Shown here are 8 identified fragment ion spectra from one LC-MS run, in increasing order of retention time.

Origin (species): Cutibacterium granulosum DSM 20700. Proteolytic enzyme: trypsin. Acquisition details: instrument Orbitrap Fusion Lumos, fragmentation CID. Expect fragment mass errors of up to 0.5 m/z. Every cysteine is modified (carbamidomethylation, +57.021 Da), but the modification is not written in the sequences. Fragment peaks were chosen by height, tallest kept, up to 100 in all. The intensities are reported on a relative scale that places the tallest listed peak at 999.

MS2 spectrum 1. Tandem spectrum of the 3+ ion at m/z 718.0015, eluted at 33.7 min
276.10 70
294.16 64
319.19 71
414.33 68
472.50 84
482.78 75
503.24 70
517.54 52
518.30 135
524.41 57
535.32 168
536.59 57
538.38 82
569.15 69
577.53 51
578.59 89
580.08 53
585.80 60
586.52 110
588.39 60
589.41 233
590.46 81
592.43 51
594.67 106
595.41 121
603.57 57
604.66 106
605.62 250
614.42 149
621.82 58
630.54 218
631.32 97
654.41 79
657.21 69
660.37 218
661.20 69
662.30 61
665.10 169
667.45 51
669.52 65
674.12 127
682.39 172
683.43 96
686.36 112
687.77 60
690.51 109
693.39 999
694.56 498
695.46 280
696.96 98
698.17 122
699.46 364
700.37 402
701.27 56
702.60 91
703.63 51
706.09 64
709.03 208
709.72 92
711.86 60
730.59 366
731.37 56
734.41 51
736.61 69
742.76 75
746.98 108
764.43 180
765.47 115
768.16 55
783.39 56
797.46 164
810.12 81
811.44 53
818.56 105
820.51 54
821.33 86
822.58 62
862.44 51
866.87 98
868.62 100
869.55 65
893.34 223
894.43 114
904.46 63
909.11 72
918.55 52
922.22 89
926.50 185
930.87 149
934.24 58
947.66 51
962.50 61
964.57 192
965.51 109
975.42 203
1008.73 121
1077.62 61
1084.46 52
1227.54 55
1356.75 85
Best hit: ESHPHDIQMIAEAPNYSGR
Chance of being right: 99%
Alternatives: none
Theoretical neutral mass: 2150.9804 Da
Matched intensity: 30%
Bonds covered: 7 of 18
Protein: Inosine-5'-monophosphate dehydrogenase (guaB, U1EX47)
Precursor neutral mass: 2150.983 Da
What each peak is: {"693.39": "y_6", "694.56": "y_6 M+1", "730.59": "b_13^2", "893.34": "y_8", "630.54": "b_11^2", "964.57": "y_9", "926.50": "b_8-18", "764.43": "y_7", "765.47": "y_7 M+1", "894.43": "y_8 M+1", "965.51": "y_9 M+1", "538.38": "b_9^2", "482.78": "y_9^2", "319.19": "y_3", "1077.62": "y_10", "588.39": "b_5"}

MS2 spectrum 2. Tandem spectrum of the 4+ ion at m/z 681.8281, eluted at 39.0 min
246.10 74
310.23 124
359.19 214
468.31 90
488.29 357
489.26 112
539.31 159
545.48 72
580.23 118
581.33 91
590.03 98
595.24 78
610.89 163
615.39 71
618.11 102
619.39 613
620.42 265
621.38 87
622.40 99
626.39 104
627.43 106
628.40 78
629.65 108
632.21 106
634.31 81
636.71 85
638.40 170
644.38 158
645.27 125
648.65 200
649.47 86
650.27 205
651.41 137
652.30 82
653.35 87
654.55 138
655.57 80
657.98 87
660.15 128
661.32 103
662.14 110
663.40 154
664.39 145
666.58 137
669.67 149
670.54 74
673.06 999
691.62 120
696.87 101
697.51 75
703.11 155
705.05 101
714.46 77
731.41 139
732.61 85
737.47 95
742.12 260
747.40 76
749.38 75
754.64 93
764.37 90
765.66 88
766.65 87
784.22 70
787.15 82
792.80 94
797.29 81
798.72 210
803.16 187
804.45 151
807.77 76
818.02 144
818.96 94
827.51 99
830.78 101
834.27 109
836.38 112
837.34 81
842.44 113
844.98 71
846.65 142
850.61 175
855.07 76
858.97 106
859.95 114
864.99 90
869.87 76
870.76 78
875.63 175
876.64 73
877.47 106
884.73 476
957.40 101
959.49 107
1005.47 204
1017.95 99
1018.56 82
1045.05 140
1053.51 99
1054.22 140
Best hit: VAEQEGAHFAASTHVVDGGNGAMELAR
Chance of being right: 99%
Alternatives: none
Theoretical neutral mass: 2723.2722 Da
Matched intensity: 19%
Bonds covered: 11 of 26
Protein: Formate--tetrahydrofolate ligase (fhs, A0A9X5LTF9)
Precursor neutral mass: 2723.283 Da
What each peak is: {"619.39": "y_5", "488.29": "y_4", "620.42": "y_5 M+1", "359.19": "y_3", "650.27": "b_13^2", "875.63": "b_17^2", "818.02": "b_16^2", "489.26": "y_4 M+1", "1017.95": "b_21^2", "1053.51": "b_22^2", "595.24": "y_12^2", "807.77": "y_16^2", "747.40": "y_7", "246.10": "y_2"}

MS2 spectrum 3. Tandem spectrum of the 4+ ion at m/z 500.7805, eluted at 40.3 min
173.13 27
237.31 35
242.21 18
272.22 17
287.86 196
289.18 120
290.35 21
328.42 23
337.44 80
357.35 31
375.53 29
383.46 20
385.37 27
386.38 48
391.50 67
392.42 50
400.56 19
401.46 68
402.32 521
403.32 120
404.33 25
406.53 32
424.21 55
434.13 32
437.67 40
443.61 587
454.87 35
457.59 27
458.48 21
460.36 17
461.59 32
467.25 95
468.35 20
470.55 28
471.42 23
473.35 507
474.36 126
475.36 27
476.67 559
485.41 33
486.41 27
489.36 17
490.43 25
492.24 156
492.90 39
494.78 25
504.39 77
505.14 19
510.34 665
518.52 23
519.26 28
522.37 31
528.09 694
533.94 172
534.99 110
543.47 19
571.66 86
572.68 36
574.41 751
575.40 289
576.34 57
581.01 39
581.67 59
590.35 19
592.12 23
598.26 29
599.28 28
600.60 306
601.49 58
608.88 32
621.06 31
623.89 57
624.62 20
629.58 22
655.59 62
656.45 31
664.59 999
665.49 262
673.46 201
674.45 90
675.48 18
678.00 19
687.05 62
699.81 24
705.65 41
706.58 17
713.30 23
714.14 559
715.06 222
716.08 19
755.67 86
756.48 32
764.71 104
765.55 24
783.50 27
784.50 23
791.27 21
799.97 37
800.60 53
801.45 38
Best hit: IKENLDKNLMQVTALNR
Chance of being right: 99%
Alternatives: none
Theoretical neutral mass: 1999.0884 Da
Matched intensity: 65%
Bonds covered: 8 of 16
Protein: Fumarate hydratase class II (fumC, U1FE75)
Precursor neutral mass: 1999.093 Da
What each peak is: {"664.59": "b_11^2", "574.41": "y_5", "510.34": "b_13^3", "443.61": "b_11^3", "714.14": "b_12^2", "476.67": "b_12^3", "402.32": "y_3", "473.35": "y_4", "600.60": "b_10^2", "575.40": "y_5 M+1", "673.46": "y_6", "287.86": "y_5^2", "533.94": "b_14^3", "474.36": "y_4 M+1", "403.32": "y_3 M+1", "289.18": "y_2", "764.71": "b_13^2", "674.45": "y_6 M+1", "571.66": "b_15^3 or y_10-18^2", "755.67": "b_13-18^2", "485.41": "b_4", "783.50": "y_7-18", "242.21": "b_2"}

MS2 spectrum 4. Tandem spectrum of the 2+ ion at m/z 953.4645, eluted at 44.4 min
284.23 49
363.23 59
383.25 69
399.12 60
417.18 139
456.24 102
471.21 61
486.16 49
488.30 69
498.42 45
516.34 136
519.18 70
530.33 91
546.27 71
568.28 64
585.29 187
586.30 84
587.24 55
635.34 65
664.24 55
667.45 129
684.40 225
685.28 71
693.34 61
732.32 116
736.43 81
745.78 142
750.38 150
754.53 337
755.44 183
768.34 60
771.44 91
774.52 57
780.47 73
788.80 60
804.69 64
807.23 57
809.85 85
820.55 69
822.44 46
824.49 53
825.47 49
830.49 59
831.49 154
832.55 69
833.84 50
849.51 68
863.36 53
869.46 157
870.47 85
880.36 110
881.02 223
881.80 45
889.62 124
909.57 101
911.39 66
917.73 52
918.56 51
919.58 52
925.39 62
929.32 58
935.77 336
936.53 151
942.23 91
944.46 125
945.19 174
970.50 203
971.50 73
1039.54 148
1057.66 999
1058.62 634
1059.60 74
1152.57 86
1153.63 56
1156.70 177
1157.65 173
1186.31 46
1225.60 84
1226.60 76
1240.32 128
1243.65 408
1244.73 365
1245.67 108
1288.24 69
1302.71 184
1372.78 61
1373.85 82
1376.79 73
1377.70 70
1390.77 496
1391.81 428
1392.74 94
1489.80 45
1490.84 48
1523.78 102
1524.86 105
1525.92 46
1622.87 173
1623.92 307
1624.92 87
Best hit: MGVEVFSVSTDSHFVHK
Chance of being right: 99%
Alternatives: none
Theoretical neutral mass: 1904.9091 Da
Matched intensity: 58%
Bonds covered: 12 of 16
Precursor neutral mass: 1904.914 Da
What each peak is: {"1057.66": "y_9", "1058.62": "y_9 M+1", "1390.77": "y_12", "1391.81": "y_12 M+1", "1243.65": "y_11", "1244.73": "y_11 M+1", "754.53": "y_6", "970.50": "y_8", "755.44": "y_6 M+1", "1156.70": "y_10", "1622.87": "b_15", "869.46": "y_7", "831.49": "b_8-18", "750.38": "b_7", "1039.54": "y_9-18", "745.78": "y_13^2", "417.18": "b_4", "516.34": "b_5", "667.45": "y_5", "944.46": "precursor-18^2", "732.32": "b_7-18", "1524.86": "b_14 M+1", "1523.78": "b_14", "530.33": "y_4", "1152.57": "b_11", "870.47": "y_7 M+1", "1225.60": "y_11-18", "736.43": "y_6-18 or y_13-18^2", "1376.79": "b_13", "971.50": "y_8 M+1", "1377.70": "b_13 M+1", "488.30": "a_5", "832.55": "b_8-18 M+1", "383.25": "y_3", "849.51": "b_8", "635.34": "a_6", "1372.78": "y_12-18", "1153.63": "b_11 M+1", "284.23": "y_2", "1490.84": "y_13 M+1", "1489.80": "y_13", "498.42": "b_5-18"}

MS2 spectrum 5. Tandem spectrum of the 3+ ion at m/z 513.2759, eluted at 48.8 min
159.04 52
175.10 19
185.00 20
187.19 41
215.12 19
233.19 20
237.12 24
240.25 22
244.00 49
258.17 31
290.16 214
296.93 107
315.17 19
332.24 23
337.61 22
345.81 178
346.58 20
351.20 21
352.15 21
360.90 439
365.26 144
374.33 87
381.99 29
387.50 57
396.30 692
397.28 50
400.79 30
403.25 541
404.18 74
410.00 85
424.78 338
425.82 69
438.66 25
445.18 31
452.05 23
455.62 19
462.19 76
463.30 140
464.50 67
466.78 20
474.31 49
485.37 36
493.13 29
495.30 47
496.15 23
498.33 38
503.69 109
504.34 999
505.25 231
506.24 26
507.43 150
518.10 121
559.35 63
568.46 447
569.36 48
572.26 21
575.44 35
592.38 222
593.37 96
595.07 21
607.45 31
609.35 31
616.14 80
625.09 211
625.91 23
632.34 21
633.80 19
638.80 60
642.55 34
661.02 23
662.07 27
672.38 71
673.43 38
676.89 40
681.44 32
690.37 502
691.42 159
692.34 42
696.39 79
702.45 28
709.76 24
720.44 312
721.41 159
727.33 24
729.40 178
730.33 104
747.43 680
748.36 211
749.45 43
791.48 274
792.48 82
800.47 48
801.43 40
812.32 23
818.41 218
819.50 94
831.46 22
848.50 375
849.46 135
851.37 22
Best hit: HVLLEQAGWTLDR
Chance of being right: 99%
Alternatives: none
Theoretical neutral mass: 1536.8049 Da
Matched intensity: 81%
Bonds covered: 10 of 12
Protein: Phosphoribosylformylglycinamidine cyclo-ligase (purM, U1FBQ0)
Precursor neutral mass: 1536.806 Da
What each peak is: {"504.34": "y_4", "396.30": "b_7^2", "747.43": "y_6", "403.25": "y_3", "690.37": "y_5", "568.46": "b_10^2", "360.90": "b_6^2", "848.50": "b_8", "424.78": "b_8^2", "720.44": "b_6", "791.48": "b_7", "505.25": "y_4 M+1", "592.38": "b_5", "818.41": "y_7", "290.16": "y_2", "625.09": "b_11^2", "748.36": "y_6 M+1", "345.81": "y_5^2", "729.40": "y_6-18", "691.42": "y_5 M+1", "721.41": "b_6 M+1", "507.43": "precursor-18^3", "365.26": "y_6-18^2", "463.30": "b_4", "849.46": "b_8 M+1", "518.10": "b_9^2", "296.93": "b_5^2", "730.33": "y_6-18 M+1", "593.37": "b_5 M+1", "819.50": "y_7 M+1", "374.33": "y_6^2", "410.00": "y_7^2", "792.48": "b_7 M+1", "404.18": "y_3 M+1", "672.38": "y_5-18", "159.04": "imm W", "673.43": "y_5-18 M+1", "237.12": "b_2", "332.24": "b_3-18", "175.10": "y_1"}

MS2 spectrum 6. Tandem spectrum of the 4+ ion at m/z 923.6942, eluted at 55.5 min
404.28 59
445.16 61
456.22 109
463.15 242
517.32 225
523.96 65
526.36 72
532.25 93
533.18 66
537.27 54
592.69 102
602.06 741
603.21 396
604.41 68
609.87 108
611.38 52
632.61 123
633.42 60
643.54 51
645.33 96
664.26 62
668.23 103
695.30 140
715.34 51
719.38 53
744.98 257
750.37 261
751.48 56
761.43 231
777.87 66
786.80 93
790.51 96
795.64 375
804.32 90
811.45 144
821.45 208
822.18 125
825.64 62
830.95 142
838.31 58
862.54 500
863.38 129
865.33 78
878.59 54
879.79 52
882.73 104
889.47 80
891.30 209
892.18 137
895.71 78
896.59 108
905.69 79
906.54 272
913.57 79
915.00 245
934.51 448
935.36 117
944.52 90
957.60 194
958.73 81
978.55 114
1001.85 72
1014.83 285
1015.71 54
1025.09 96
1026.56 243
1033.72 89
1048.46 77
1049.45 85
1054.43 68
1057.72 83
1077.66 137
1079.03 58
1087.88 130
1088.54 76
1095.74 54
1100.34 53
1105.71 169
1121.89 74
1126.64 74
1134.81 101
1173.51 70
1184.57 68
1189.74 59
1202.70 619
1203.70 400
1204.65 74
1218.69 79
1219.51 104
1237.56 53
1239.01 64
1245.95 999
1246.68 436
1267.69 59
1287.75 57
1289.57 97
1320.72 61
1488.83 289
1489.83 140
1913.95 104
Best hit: TDVM(ox)PTTQSQFHHAKPVYEYLPGWTEDITGAR
Chance of being right: 98%
Alternatives: none
Theoretical neutral mass: 3690.7413 Da
Matched intensity: 35%
Bonds covered: 8 of 31
Protein: Adenylosuccinate synthetase (purA, U1FC49)
Precursor neutral mass: 3690.748 Da
What each peak is: {"1245.95": "b_21^2", "602.06": "y_11^2", "1202.70": "y_11", "862.54": "y_8", "1203.70": "y_11 M+1", "463.15": "b_4", "761.43": "y_7", "517.32": "y_5", "1105.71": "y_10 or b_10", "830.95": "b_21^3", "695.30": "b_12^2", "1077.66": "y_28^3 or a_10", "863.38": "y_8 M+1", "632.61": "y_6", "532.25": "a_5", "944.52": "b_24^3", "1184.57": "y_11-18", "404.28": "y_4"}

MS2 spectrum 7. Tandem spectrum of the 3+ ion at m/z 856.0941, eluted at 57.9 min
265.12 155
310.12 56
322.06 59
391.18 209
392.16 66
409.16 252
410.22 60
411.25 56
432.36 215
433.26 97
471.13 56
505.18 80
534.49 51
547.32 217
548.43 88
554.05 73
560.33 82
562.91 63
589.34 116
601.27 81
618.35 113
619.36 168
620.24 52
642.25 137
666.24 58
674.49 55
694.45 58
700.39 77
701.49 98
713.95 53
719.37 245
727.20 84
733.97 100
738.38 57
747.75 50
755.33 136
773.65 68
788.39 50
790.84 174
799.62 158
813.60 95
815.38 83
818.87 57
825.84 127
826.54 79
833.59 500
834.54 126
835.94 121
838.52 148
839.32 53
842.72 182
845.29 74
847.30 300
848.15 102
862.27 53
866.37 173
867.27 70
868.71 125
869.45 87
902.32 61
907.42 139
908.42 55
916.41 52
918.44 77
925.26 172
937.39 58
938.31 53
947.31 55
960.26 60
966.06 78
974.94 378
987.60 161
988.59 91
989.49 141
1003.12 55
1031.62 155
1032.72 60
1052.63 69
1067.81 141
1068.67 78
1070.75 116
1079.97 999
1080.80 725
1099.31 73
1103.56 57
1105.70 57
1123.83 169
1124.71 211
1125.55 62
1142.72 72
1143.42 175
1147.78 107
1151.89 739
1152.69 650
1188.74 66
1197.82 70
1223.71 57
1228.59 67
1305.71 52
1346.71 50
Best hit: TYGSPIVLRPITSEDAM(ox)TADWAR
Chance of being right: 99%
Alternatives: none
Theoretical neutral mass: 2565.2533 Da
Matched intensity: 40%
Bonds covered: 13 of 22
Protein: GMP synthase [glutamine-hydrolyzing] (guaA, U1GDI8)
Precursor neutral mass: 2565.260 Da
What each peak is: {"1079.97": "y_19^2", "1151.89": "y_21^2", "974.94": "b_18^2 or y_17^2", "409.16": "b_4", "719.37": "y_6", "547.32": "y_4", "432.36": "y_3", "391.18": "b_4-18", "790.84": "y_14^2", "866.37": "y_7", "925.26": "y_16^2", "619.36": "b_6", "987.60": "b_9", "265.12": "b_2", "868.71": "y_15^2", "1070.75": "y_19-18^2", "618.35": "y_5", "988.59": "b_9 M+1", "548.43": "y_4 M+1", "815.38": "b_15^2", "601.27": "y_5-17 or b_6-18", "700.39": "b_7-18", "1197.82": "b_11", "867.27": "y_7 M+1", "392.16": "b_4-18 M+1", "410.22": "b_4 M+1", "937.39": "y_8", "620.24": "b_6 M+1"}

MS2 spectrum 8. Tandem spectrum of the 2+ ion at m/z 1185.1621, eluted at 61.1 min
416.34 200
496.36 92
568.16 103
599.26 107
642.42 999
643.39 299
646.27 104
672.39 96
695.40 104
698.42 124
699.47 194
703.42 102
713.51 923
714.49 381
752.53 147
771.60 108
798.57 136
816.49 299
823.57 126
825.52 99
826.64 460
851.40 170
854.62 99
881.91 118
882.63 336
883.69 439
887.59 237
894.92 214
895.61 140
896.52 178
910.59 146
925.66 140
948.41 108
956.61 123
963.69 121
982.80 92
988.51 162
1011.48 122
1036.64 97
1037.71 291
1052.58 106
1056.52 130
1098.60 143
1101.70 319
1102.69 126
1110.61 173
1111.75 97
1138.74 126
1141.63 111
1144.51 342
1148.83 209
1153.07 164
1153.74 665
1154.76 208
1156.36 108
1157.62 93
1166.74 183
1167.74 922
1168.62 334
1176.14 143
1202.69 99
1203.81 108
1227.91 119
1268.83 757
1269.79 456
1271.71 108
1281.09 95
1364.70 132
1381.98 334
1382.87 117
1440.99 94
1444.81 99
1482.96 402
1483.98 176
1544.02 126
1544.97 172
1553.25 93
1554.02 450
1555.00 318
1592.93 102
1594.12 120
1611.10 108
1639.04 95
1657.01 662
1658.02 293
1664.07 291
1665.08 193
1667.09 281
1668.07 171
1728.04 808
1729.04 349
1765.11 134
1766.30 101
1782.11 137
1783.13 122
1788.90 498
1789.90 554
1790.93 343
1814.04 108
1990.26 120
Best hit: KAM(ox)LQDIATLTGGQVIAPEVGLK
Chance of being right: 99%
Alternatives: none
Theoretical neutral mass: 2368.3036 Da
Matched intensity: 56%
Bonds covered: 13 of 22
Precursor neutral mass: 2368.310 Da
What each peak is: {"642.42": "y_6", "713.51": "y_7", "1167.74": "y_12", "1728.04": "b_17", "1268.83": "y_13", "1657.01": "b_16", "826.64": "y_8", "1269.79": "y_13 M+1", "1554.02": "y_16", "1482.96": "y_15", "714.49": "y_7 M+1", "1729.04": "b_17 M+1", "1381.98": "y_14", "1168.62": "y_12 M+1", "1101.70": "b_10", "1555.00": "y_16 M+1", "643.39": "y_6 M+1", "816.49": "b_7", "1658.02": "b_16 M+1", "1667.09": "y_17", "887.59": "b_8", "416.34": "y_4", "1483.98": "y_15 M+1", "1110.61": "y_11", "1668.07": "y_17 M+1", "988.51": "b_9", "1176.14": "precursor-18^2", "925.66": "y_9", "1782.11": "y_18", "798.57": "b_7-18", "1765.11": "y_18-17", "1544.02": "b_15", "1102.69": "b_10 M+1", "1783.13": "y_18 M+1", "1382.87": "y_14 M+1", "703.42": "b_6", "1766.30": "y_18-17 M+1", "1202.69": "b_11", "1444.81": "b_14", "1111.75": "y_11 M+1", "1639.04": "b_16-18"}